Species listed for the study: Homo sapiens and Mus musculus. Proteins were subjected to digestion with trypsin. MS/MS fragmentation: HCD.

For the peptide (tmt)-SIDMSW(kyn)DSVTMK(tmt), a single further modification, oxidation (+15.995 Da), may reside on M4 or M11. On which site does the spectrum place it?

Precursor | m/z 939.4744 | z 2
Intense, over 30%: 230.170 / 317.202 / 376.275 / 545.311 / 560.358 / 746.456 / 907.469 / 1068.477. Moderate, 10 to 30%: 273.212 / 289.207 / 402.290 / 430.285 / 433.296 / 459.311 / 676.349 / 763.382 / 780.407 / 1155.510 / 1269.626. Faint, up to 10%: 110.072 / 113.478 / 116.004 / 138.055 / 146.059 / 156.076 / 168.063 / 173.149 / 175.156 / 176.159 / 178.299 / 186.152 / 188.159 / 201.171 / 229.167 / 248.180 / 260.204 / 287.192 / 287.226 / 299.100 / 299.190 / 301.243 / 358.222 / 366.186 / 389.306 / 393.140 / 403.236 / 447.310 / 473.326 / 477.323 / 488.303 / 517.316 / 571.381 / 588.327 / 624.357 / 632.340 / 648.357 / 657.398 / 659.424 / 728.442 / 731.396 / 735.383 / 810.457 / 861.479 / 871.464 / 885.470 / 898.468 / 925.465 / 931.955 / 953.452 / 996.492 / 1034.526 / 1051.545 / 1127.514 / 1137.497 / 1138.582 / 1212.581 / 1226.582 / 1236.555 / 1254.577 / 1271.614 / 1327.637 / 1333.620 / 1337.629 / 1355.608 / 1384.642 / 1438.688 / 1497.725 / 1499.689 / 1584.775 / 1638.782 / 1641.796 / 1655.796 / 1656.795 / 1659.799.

b4 at 676.349, b7 at 1068.477 and b8 at 1155.510 can be explained by M11 but not by M4. With the modification at M11, the peptide reads (tmt)-SIDMSW(kyn)DSVTM(ox)K(tmt).

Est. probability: 90%
Assigned peaks: 230.170 tag ion, 289.207 a1, 317.202 b1, 376.275 y1, 393.140 int. SW(kyn)D, 402.290 a2, 430.285 b2, 459.311 y2-CH4SO, 517.316 a3, 545.311 b3, 560.358 y3-CH4SO, 624.357 y3, 648.357 a4, 659.424 y4-CH4SO, 676.349 b4, 735.383 a5, 746.456 y5-CH4SO, 763.382 b5, 810.457 y5, 861.479 y6-CH4SO, 907.469 y6-H2O, 925.465 y6, 953.452 b6, 1068.477 b7, 1127.514 a8, 1137.497 b8-H2O, 1138.582 y8-CH4SO, 1155.510 b8, 1226.582 a9, 1236.555 b9-H2O, 1254.577 b9, 1269.626 y9-CH4SO, 1327.637 a10, 1333.620 y9, 1337.629 b10-H2O, 1355.608 b10